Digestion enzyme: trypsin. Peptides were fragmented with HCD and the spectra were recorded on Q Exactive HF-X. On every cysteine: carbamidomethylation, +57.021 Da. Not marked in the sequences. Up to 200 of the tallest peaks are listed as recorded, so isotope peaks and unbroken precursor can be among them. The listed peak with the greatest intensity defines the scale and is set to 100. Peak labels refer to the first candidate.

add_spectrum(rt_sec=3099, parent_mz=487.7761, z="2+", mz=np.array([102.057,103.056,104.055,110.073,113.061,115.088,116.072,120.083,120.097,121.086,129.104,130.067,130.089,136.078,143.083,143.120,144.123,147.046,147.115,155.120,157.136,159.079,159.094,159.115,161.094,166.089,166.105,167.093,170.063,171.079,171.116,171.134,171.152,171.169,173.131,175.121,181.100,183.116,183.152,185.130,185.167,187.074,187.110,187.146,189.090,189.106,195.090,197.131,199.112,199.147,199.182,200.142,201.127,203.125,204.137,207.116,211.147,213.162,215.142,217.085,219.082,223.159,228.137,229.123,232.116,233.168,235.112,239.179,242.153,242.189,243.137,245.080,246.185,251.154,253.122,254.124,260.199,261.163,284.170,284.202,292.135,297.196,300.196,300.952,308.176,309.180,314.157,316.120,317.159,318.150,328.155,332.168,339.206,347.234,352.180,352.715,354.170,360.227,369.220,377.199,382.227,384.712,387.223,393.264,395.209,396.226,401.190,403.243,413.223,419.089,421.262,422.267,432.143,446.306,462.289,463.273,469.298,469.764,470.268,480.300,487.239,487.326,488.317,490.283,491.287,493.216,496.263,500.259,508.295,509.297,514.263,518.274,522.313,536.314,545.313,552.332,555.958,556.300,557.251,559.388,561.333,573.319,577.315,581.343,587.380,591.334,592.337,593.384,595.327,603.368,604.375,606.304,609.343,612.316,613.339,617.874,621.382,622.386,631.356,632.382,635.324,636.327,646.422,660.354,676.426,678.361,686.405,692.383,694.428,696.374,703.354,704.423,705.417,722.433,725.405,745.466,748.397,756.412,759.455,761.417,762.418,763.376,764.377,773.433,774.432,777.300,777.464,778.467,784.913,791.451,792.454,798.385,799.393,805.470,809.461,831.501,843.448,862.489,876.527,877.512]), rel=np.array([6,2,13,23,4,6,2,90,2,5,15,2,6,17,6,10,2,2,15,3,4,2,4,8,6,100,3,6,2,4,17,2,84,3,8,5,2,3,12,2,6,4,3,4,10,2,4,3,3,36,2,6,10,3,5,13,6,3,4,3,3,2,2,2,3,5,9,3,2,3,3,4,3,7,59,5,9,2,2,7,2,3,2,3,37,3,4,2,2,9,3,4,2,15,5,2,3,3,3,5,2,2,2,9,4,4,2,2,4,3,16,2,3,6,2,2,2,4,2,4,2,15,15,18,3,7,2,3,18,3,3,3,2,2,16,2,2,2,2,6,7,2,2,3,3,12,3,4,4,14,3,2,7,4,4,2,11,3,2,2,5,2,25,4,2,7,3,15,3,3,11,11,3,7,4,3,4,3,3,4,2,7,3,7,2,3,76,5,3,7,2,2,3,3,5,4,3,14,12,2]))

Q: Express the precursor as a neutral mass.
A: Evaluating 2 × (m/z − 1.00728) gives 973.538 Da.

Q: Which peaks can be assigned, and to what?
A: 166.089 -> y1 | 253.122 -> y2 | 354.170 -> y3 | 171.116 -> b2 | 308.176 -> b3 | 421.262 -> b4 | 508.295 -> b5 | 621.382 -> b6 | 722.433 -> b7 | 809.461 -> b8 | 235.112 -> y2-H2O | 843.448 -> y8-H2O | 490.283 -> b5-H2O | 603.368 -> b6-H2O | 704.423 -> b7-H2O | 352.715 -> b7-H2O^2 | 791.451 -> b8-H2O | 396.226 -> b8-H2O^2 | 143.120 -> a2 | 393.264 -> a4 | 480.300 -> a5 | 593.384 -> a6 | 395.209 -> internal GHIS | 110.073 -> immonium H | 120.083 -> immonium F | 121.086 -> immonium F+i | 144.123 -> a2+i | 167.093 -> y1+i | 254.124 -> y2+i | 309.180 -> b3+i | 422.267 -> b4+i | 491.287 -> b5-H2O+i | 509.297 -> b5+i | 604.375 -> b6-H2O+i | 622.386 -> b6+i | 792.454 -> b8-H2O+i

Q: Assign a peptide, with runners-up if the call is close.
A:
* IGHISITSF (99%)

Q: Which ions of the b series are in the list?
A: b2, b3, b4, b5, b6, b7 and b8.

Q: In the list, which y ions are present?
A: y1, y2 and y3.

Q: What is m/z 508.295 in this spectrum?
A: Assignment for m/z 508.295: b5, i.e. the first 5 residues (IGHIS), charge 1+.

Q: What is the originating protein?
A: Carboxy-terminal processing protease CtpA (ctpA, A0A2X0QGP3, Brochothrix thermosphacta), residues 241 to 249 (not unique: other genes encoding it, 1).